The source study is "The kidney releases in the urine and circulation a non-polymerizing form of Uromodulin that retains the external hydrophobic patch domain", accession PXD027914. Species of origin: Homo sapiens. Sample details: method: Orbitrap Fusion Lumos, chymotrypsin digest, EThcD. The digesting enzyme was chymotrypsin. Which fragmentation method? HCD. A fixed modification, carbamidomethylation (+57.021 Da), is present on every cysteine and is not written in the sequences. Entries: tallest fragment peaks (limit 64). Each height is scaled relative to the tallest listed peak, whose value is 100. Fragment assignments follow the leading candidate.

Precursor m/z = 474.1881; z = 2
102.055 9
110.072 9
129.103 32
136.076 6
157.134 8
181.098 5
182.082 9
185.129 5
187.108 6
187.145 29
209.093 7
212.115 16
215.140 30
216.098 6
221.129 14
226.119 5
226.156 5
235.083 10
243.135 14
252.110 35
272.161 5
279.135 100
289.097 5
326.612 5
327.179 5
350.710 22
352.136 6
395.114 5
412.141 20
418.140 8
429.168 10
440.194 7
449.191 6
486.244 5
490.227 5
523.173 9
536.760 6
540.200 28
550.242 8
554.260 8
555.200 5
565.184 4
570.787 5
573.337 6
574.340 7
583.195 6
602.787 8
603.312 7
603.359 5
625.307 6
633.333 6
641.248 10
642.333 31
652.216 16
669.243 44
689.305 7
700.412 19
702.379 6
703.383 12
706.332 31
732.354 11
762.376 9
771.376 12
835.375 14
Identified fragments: y1 +Y 182.082; y2 +P 279.135; b2 +NH 252.110; b3 +C 412.141; b4 +Q 540.200; b5 +E 669.243; b2-NH3 235.083; b3-NH3 395.114; b4-NH3 523.173; b5-NH3 652.216; b5-NH3^2 326.612; a5 641.248; internal-CQE 418.140; internal-HCQE 555.200; imm(E) 102.055; imm(H) 110.072; imm(Y) 136.076
Best candidate: NHCQEPY
Conf.: near certain, 99%
Close rivals: none found
Calculated monoisotopic mass: 946.3603 Da | Explained intensity: 40% | Bond coverage: 5 of 6 | From protein: Complement C1r subcomponent-like protein (C1RL, Q9NZP8) | Precursor neutral mass: 946.362 Da